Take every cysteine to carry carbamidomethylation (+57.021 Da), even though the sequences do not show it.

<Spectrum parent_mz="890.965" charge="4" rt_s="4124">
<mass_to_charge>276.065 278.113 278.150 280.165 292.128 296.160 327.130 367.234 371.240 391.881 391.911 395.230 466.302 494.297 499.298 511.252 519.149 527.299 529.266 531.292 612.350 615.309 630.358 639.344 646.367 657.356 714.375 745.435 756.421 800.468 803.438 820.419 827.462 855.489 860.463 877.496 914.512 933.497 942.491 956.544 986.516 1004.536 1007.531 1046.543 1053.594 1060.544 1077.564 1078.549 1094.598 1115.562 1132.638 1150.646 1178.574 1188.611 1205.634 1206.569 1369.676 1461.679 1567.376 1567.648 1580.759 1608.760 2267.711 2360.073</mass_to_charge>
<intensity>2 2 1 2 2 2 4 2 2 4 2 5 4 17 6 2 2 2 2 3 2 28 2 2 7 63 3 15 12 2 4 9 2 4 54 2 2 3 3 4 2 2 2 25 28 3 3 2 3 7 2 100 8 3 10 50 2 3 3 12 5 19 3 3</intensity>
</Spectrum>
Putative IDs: {"RTIQFVDWCPTGFKVGINYQPPTVVPGGDLAK": "almost certain"}
PTMs: only the fixed ones
Elemental formula: C164H250N42O45S
Calculated monoisotopic mass: 3559.8286 Da
Share of listed intensity explained: 77%
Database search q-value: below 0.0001
Neutral mass: 3559.831 Da
Residues whose order the peaks leave open: R1-I3, P10-G12, K14-N18, Y19-Q20, P26-K32
Interpreted peaks:
int NY 278.113
int PPT-H2O 278.150
int YQ 292.128
int PPT 296.160
int PGGD 327.130
b3+ 371.240
int PPTV 395.230
int PPTVV 494.297
b4+ 499.298
int PGGDLA 511.252
y11++ 527.299
int PTGFK 531.292
int PTGFKV 630.358
y7-H2O+ 639.344
b5+ 646.367
y7+ 657.356
b6+ 745.435
y8+ 756.421
y9+ 855.489
b7+ 860.463
y10+ 956.544
b8+ 1046.543
y11+ 1053.594
b18++ 1060.544
y12-H2O+ 1132.638
y12+ 1150.646
a9+ 1178.574
b9+ 1206.569
b12+ 1461.679
a13+ 1580.759
b13+ 1608.760

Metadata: Source species: Schistosoma mansoni. The sample: material: esophageal fragment; time: adult, 45 days after mouse infection. Proteins were proteolysed with trypsin.